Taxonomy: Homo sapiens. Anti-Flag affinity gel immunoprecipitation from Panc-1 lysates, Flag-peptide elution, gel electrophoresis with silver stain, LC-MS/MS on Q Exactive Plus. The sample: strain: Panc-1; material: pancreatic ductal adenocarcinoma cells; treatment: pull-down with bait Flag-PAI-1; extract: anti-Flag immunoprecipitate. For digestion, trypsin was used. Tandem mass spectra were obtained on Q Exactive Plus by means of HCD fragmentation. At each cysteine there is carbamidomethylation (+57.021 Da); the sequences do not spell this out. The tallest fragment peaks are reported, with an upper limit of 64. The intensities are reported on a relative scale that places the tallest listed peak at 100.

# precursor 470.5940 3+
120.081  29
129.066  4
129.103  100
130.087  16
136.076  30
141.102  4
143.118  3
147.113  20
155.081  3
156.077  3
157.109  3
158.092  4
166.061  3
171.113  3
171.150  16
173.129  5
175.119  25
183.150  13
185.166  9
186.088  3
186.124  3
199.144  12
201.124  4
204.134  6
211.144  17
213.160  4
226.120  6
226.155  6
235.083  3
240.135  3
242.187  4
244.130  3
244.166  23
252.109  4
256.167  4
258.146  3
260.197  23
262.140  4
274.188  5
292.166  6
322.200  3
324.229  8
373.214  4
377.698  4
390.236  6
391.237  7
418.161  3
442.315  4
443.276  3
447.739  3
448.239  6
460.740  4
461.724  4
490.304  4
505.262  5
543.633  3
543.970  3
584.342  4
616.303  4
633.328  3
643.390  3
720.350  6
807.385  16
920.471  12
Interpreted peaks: 147.11 is y1 | 262.14 is y2 | 390.24 is y3 | 505.26 is y4 | 720.35 is y6 | 807.39 is y7 | 920.47 is y8 | 460.74 is y8++ | 292.17 is b2 | 391.24 is b3 | 490.30 is b4 | 129.10 is y1-H2O | 130.09 is y1-NH3 | 244.13 is y2-H2O | 418.16 is internal SSQD | 136.08 is imm Y
Best candidate: YKVVLSSQDKDK
Probability: 0.99
Calculated monoisotopic mass: 1408.7562 Da
Intensity explained: 43%
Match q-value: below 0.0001
Observed mass: 1408.760 Da
Order not shown by the fragments: Y1-K2, S7-Q8